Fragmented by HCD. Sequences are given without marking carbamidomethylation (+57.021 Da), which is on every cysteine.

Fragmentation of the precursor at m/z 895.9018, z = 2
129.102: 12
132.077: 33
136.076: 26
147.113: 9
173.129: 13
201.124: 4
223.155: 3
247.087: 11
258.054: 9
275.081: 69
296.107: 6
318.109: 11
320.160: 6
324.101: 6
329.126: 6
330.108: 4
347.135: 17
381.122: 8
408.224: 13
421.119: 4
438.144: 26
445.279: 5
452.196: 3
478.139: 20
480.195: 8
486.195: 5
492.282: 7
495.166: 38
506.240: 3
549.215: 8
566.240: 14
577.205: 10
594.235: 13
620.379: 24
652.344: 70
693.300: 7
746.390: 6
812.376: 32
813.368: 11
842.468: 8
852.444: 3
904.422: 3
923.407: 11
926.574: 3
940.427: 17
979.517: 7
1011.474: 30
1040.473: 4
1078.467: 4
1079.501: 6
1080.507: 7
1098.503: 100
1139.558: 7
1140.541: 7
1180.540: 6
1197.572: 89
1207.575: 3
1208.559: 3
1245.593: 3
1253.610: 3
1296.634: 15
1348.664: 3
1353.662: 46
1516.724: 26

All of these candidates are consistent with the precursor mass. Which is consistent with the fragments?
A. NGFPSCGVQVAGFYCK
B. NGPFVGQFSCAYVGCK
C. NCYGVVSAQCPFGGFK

NCYGVVSAQCPFGGFK (C). The counts of b and y ions that match are 1 for A, 1 for B and 17 for C.

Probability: 0.99
Ions assigned: y1 at 147.113 | y4 at 408.224 | y6 at 652.344 | y7 at 812.376 | y8 at 940.427 | y9 at 1011.474 | y9++ at 506.240 | y10 at 1098.503 | y11 at 1197.572 | y12 at 1296.634 | y13 at 1353.662 | y14 at 1516.724 | b2 at 275.081 | b3 at 438.144 | b4 at 495.166 | b5 at 594.235 | b6 at 693.300 | y1-H2O at 129.102 | y8-NH3 at 923.407 | y11-NH3 at 1180.540 | b2-NH3 at 258.054 | b3-NH3 at 421.119 | b4-NH3 at 478.139 | b5-NH3 at 577.205 | a2 at 247.087 | a5 at 566.240 | int. CY-CO at 296.107 | int. YGV at 320.160 | int. CY at 324.101 | int. CYG at 381.122 | Y immonium at 136.076